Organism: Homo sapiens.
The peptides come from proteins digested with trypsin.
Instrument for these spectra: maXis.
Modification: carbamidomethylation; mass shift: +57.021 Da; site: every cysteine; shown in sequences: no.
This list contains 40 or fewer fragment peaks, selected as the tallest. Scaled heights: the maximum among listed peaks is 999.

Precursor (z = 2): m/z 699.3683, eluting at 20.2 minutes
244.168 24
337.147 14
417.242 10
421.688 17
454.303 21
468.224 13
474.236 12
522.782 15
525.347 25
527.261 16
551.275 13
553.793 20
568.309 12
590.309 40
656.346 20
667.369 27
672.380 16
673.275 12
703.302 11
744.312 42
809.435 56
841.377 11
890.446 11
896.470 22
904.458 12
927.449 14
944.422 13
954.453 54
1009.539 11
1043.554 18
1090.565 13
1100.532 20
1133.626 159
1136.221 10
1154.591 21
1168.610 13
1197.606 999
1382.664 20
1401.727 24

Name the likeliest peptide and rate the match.
- SLPGFSHM(ox)APLPK [almost certain, 99%]

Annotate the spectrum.
244.17 is y2, 454.30 is y4, 525.35 is y5, 590.31 is y11-H2O(2+), 667.37 is prec-CH4SO(2+), 672.38 is y6, 673.28 is int(PGFSHM(ox)), 809.44 is y7, 896.47 is y8, 944.42 is b9, 1043.55 is y9, 1197.61 is y11